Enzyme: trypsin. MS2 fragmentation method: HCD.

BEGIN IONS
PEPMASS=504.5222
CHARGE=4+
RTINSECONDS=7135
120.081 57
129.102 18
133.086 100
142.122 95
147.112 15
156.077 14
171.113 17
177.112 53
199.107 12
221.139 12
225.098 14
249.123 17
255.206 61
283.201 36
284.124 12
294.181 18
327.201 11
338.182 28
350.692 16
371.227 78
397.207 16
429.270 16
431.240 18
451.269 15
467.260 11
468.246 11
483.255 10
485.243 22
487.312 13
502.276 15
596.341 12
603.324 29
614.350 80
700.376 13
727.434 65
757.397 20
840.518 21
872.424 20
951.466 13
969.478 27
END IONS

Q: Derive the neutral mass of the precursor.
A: In daltons, 2014.060, from (m/z − 1.00728) × 4.

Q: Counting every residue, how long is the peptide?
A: It has 19 residues.

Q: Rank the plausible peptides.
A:
1. TPNGLILSHLPN[Deamidated]GPTAHFK [99%]

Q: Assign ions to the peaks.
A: [(120.08, "immonium F"), (603.32, "y5"), (338.18, "int LSH"), (969.48, "y9"), (485.24, "y9++"), (872.42, "y8"), (757.40, "y7"), (294.18, "y2"), (129.10, "y1-H2O"), (431.24, "y3"), (171.11, "a2"), (350.69, "y6++"), (451.27, "int ILSH"), (147.11, "y1"), (502.28, "y4"), (700.38, "y6"), (951.47, "y9-H2O"), (596.34, "b6"), (199.11, "b2"), (467.26, "b9++"), (483.26, "b5")]